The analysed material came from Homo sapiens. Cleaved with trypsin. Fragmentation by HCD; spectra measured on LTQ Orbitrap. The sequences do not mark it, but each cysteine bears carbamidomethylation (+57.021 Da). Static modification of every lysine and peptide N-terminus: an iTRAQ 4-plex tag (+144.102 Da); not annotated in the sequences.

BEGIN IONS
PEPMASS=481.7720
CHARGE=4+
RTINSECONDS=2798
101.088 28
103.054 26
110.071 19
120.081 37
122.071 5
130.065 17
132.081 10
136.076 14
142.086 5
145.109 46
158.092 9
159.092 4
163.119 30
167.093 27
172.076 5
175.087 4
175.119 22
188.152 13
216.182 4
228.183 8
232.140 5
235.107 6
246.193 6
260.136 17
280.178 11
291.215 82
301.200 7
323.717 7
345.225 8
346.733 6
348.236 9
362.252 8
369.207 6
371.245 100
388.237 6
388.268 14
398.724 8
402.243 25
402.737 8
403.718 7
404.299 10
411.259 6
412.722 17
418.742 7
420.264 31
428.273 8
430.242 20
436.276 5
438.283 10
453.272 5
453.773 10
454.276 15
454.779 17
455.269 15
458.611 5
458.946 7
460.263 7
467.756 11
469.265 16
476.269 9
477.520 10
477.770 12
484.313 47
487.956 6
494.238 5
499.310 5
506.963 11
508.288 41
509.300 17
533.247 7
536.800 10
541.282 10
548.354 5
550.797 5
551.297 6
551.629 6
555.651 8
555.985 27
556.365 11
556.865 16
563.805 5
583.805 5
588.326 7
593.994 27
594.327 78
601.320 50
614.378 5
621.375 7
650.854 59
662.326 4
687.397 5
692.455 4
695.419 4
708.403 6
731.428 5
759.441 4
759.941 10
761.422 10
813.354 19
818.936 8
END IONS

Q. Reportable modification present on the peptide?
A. No modifications to list.

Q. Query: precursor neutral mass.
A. (m/z − 1.00728) × 4 = 1923.059 Da.

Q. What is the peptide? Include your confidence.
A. DFGSFDKFKEK
Certainty: confident
Next best: none close

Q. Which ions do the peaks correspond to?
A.
ion	m/z
y5+++	371.25
y1	291.22
whole tag	145.11
F immonium	120.08
y2-H2O	402.24
b6	813.35
b1	260.14
parent-NH3++++ 13C	477.77
y5++	556.37
parent-NH3++++	477.52
y10+++	555.65
y7+++ 13C	458.95
b4-H2O	533.25
y3++	346.73
y4-H2O++	411.26
a1	232.14
y7+++	458.61
y9++	759.44
y3	692.46